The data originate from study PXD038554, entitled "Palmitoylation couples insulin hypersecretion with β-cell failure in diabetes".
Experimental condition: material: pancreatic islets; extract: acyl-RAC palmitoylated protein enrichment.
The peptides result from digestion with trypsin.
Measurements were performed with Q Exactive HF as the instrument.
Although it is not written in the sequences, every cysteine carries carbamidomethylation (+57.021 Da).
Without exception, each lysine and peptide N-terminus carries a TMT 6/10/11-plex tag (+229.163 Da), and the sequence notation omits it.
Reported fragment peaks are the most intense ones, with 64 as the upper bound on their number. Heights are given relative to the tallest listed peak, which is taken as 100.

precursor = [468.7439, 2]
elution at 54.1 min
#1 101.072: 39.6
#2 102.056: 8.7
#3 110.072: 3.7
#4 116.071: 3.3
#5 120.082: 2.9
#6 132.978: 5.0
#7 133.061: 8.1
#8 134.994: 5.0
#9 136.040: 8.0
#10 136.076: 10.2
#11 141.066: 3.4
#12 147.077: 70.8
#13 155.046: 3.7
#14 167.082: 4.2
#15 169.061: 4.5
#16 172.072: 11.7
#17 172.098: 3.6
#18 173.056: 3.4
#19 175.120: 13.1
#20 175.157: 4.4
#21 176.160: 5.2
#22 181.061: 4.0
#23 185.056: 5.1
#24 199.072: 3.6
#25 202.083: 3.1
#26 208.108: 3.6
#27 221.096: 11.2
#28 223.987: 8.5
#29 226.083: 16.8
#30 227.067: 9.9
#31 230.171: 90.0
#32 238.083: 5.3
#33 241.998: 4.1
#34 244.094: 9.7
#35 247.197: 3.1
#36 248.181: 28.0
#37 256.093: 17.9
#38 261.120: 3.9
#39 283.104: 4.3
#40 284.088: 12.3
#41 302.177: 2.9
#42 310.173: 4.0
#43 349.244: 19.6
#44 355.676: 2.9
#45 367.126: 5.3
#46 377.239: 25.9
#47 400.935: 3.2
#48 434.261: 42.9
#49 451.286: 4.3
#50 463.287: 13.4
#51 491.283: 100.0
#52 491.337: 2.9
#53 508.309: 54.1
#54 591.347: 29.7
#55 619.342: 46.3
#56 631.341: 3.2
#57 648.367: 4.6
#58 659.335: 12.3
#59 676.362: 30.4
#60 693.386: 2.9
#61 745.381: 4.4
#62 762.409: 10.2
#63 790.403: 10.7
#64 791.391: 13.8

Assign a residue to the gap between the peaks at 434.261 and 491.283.
With a residue mass of 57.021, glycine (G) matches the gap of 57.022.

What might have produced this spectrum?
FGGQGNQ 98%

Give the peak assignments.
immonium Q = 101.072, immonium F = 120.082, y(1) = 147.077, int. GN = 172.072, intact tag = 230.171, y(2)-NH3 = 244.094, y(2) = 261.120, a(1) = 349.244, b(1) = 377.239, b(2) = 434.261, a(3) = 463.287, b(3) = 491.283, a(4) = 591.347, b(4) = 619.342, a(5) = 648.367, b(5)-NH3 = 659.335, b(5) = 676.362, a(6) = 762.409, b(6) = 790.403

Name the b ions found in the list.
b1, b2, b3, b4, b5 and b6.

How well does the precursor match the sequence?
Since the calculated m/z is 468.7405, the error works out to +7.3 ppm.

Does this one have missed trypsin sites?
Zero.